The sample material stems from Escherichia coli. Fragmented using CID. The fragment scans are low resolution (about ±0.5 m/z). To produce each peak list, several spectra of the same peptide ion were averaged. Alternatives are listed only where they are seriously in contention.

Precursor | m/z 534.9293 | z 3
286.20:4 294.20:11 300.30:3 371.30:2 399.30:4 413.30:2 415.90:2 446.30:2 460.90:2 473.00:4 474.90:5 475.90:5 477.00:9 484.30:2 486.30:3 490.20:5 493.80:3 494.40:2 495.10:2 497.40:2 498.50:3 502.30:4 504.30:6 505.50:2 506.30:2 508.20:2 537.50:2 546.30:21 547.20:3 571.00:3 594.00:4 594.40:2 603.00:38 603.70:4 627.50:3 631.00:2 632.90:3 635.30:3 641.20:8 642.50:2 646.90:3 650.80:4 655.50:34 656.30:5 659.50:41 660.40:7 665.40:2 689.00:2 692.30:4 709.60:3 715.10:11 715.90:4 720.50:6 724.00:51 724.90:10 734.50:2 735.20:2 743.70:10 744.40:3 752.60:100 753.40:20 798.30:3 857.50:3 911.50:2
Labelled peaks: {"b3": 286.20, "y2": 294.20, "b4": 399.30, "y11-H2O+++": 477.00, "y4": 546.30, "y4 iso1": 547.20, "y9++": 603.00, "b11++": 655.50, "y10++ or b6": 659.50, "y5-H2O": 665.40, "y11-H2O++": 715.10, "y11++": 724.00, "y12++": 752.60}
Rank 1: VGELLFNM[Oxidation]HHDFK
Match probability: 99%
Monoisotopic mass: 1601.7660 Da
Explained intensity: 63%
Species: Escherichia coli
Residues whose order the peaks leave open: L5-H9, H10-D11, F12-K13